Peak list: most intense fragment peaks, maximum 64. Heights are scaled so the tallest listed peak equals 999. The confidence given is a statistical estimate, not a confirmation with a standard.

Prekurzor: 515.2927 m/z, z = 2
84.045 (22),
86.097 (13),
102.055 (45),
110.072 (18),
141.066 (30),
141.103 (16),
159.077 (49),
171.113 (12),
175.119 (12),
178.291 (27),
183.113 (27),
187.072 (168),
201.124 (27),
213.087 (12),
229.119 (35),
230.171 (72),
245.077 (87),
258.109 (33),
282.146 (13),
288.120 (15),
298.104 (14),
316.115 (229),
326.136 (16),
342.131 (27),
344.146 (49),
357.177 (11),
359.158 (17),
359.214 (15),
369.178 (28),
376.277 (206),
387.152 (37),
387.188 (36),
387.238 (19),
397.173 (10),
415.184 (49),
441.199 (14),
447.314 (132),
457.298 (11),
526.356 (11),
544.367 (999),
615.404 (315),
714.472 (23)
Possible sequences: {"ADEVAPAK(+229.16)": 0.99}
Formula: C42[13C]4H77N10[15N]O15
Monoisotopic mass: 1028.5705 Da
Mass error: +0.3 ppm
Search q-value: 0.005
Protein: ATP-citrate synthase (Acly, Q91V92)
Protein positions: 461-468
Organism: Mus musculus
Precursor neutral mass: 1028.571 Da
Peak assignments:
544.367  y3+
615.404  y4+
316.115  b3+
376.277  y1+
187.072  b2+
447.314  y2+
245.077  int(DE)
230.171  intact tag
344.146  int(DEV)
159.077  a2+
415.184  b4+
102.055  immonium E
387.188  a4+
229.119  int(EV)
201.124  int(EV-CO)
714.472  y5+
84.045  immonium E-H2O
326.136  int(DEV-H2O)
288.120  a3+
298.104  b3-H2O+
171.113  int(VA)
526.356  y3-H2O+
397.173  b4-H2O+

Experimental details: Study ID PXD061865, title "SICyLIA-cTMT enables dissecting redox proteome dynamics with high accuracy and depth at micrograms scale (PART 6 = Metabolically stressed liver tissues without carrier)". Sample organism: Mus musculus. Sample conditions: strain: C57BL/6J background; material: liver; tmt channels: wild type and ob/ob mouse livers. Peptides were produced with trypsin as the protease. Instrument used: Orbitrap Fusion Lumos. Fragment m/z values are singly charged equivalents where a charge could be assigned, and as recorded otherwise.